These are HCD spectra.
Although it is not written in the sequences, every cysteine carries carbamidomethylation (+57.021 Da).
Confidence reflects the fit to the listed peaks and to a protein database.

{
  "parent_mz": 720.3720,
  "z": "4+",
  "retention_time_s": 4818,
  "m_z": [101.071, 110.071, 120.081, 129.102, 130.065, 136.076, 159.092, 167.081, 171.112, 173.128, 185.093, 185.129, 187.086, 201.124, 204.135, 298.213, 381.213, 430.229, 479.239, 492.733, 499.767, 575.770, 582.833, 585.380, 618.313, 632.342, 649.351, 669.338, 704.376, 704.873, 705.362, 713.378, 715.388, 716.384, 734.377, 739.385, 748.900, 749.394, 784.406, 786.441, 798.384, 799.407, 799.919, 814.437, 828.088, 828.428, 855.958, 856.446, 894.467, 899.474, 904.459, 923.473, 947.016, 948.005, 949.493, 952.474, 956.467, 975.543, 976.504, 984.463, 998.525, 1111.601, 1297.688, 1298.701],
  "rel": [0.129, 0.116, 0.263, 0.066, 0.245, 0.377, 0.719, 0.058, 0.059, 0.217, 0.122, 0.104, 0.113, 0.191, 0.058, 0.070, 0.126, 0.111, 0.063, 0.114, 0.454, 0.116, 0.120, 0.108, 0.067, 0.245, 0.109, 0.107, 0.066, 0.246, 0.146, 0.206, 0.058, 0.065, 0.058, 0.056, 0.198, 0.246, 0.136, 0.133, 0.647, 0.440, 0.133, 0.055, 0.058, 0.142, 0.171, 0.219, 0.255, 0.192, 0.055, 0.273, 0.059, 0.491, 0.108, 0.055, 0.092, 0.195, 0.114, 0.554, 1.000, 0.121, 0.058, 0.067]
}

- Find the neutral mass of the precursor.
  2877.459 Da [(m/z − 1.00728) × 4].

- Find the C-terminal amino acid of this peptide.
  Lysine (K).

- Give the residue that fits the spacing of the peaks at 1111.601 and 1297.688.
  Observed 186.087, residue mass 186.079, matched to tryptophan (W).

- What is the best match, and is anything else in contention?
  VM(+15.99)THALEWPSLTAQWLPDVTRPEGK
ID confidence: confident, 99%
Alternative assignments: none

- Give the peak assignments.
  * 204.135 = y2 +GK
* 430.229 = y4 +PE
* 786.441 = y7 +VTR
* 998.525 = y9 +PD
* 499.767 = y9(2+)
* 1111.601 = y10 +L
* 1297.688 = y11 +W
* 649.351 = y11(2+)
* 713.378 = y12(2+) +Q
* 748.900 = y13(2+) +A
* 799.407 = y14(2+) +T
* 855.958 = y15(2+) +L
* 899.474 = y16(2+) +S
* 948.005 = y17(2+) +P
* 632.342 = y17(3+)
* 669.338 = b6
* 798.384 = b7 +E
* 984.463 = b8 +W
* 492.733 = b8(2+)
* 129.102 = y1-H2O
* 704.376 = y12-H2O(2+)
* 704.873 = y12-NH3(2+)
* 575.770 = b10-H2O(2+)
* 956.467 = a8
* 167.081 = int. PS-H2O
* 173.128 = int. SL-CO
* 185.093 = int. PS
* 185.129 = int. AL
* 201.124 = int. SL
* 101.071 = Q immonium
* 110.071 = H immonium
* 159.092 = W immonium
* 1298.701 = y11+i

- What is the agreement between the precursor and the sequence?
  Computed m/z 720.3694, giving +3.7 ppm error.

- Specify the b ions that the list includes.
  b6, b7 and b8.

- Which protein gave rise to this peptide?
  Histone-binding protein RBBP4 (RBBP4, Q09028), residues 35 to 59.